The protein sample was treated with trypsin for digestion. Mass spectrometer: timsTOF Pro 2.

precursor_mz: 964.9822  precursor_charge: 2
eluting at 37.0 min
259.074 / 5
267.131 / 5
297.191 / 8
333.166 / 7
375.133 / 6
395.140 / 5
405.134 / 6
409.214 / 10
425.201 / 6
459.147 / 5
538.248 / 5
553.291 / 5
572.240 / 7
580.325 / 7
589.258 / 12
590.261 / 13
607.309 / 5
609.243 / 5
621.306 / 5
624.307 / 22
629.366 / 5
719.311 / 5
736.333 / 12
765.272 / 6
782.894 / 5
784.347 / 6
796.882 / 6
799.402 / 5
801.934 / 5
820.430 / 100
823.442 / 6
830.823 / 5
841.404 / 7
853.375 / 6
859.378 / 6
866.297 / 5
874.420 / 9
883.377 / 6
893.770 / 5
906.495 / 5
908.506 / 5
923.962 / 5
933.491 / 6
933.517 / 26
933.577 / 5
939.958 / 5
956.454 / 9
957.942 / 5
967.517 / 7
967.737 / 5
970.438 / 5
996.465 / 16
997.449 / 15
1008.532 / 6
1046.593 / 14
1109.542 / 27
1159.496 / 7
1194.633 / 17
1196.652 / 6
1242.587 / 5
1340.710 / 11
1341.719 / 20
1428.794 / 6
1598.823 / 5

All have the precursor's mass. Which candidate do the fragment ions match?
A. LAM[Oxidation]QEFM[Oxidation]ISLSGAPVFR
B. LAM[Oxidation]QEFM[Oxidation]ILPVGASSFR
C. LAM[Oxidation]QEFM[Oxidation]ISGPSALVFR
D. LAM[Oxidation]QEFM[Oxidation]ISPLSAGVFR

Option B: LAM[Oxidation]QEFM[Oxidation]ILPVGASSFR. How many b and y ions does each candidate match? 8 for A, 12 for B, 8 for C and 8 for D.

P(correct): 99%
Interpreted peaks: 820.430 y8; 1109.542 b9; 933.517 y9; 624.307 y6; 996.465 b8; 1046.593 y10; 589.258 b5; 736.333 b6; 1340.710 y12; 409.214 y3; 956.454 precursor-NH3^2+; 572.240 b5-NH3; 883.377 b7; 719.311 b6-NH3; 799.402 y14^2+